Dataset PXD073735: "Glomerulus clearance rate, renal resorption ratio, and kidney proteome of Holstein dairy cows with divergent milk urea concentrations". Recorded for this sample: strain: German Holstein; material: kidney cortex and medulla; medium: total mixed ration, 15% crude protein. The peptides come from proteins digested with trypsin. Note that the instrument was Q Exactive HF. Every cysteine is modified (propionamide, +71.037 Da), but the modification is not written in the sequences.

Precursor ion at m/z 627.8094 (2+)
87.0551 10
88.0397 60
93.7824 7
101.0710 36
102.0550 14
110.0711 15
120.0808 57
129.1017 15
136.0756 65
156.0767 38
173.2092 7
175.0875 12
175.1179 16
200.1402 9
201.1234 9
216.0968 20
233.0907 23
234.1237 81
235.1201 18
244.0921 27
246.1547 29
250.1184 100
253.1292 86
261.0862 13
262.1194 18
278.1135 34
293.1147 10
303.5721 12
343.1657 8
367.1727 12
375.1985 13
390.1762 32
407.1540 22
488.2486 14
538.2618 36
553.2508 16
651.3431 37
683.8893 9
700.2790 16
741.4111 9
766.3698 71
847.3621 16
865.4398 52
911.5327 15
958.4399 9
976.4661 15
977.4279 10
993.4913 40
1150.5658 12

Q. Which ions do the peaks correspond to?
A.
y1	175.1179
y2	246.1547
y3	375.1985
y4	538.2618
y5	651.3431
y6	766.3698
y7	865.4398
y8	993.4913
b2	262.1194
b3	390.1762
y8-NH3	976.4661
y8-H2O++	488.2486
a1	87.0551
a2	234.1237
internal YE	293.1147
imm. D	88.0397
imm. Q	101.0710
imm. E	102.0550
imm. F	120.0808
imm. Y	136.0756

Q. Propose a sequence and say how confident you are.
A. NFQVDIYEAR - very strong